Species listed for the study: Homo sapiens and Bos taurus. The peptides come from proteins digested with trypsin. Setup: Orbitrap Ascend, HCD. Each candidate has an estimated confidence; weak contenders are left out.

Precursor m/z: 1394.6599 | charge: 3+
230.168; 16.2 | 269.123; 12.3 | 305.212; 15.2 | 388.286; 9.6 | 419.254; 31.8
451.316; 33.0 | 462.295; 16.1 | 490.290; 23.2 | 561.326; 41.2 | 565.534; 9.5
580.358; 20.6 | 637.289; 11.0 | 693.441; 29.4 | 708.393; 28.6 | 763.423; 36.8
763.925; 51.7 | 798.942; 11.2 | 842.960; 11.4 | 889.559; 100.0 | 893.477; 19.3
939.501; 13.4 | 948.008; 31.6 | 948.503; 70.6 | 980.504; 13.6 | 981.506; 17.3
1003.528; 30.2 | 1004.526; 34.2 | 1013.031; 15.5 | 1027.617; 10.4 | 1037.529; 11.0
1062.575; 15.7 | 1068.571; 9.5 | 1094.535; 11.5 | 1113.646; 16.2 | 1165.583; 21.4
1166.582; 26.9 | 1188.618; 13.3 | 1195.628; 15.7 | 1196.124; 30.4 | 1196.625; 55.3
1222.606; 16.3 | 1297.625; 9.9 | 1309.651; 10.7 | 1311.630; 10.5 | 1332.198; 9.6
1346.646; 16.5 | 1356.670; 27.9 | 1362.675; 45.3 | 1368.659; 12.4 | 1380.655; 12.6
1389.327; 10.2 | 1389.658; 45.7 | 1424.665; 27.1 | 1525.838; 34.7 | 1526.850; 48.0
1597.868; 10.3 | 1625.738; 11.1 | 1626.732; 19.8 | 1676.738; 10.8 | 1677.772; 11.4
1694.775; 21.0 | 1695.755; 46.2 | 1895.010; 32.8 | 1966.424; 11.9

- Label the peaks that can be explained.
  y1 +K[+304.2071] at 451.316; y2 +E at 580.358; y3 +L at 693.441; y5 +PV at 889.559; y7 +SH at 1113.646; y11 at 1525.838; y11^2 at 763.423; y12^2 +A at 798.942; y15 +PNS at 1895.010; y15^2 at 948.008; y20^2 at 1195.628; b1 +[+304.2071]-N at 419.254; b2 +A at 490.290; b3 +A at 561.326; b4 +F at 708.393; b6 +GQ at 893.477; b7 +S at 980.504; b8 +G at 1037.529; b9 +G at 1094.535; b10 +A at 1165.583; b11 +G at 1222.606; b12 +S at 1309.651; b13 +D at 1424.665; b15 +SN at 1625.738; b32^2 at 1695.755; y15-17^2 at 939.501; y16-17^2 at 1003.528; b16-98 at 1694.775; a2 at 462.295; int PGN at 269.123; int PSVESH at 637.289; tag ion at 305.212; y11^2 isotope at 763.925; y15^2 isotope at 948.503; b10 isotope at 1166.582; y20^2 isotope at 1196.124; y20^2 2nd isotope at 1196.625; y11 isotope at 1526.850; b15 isotope at 1626.732

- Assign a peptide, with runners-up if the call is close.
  {"[+304.2071]-NAAFGQSGGAGSDSNS[+79.9663]PGNVQPNSAPSVESHPVLEK[+304.2071]": "95%"}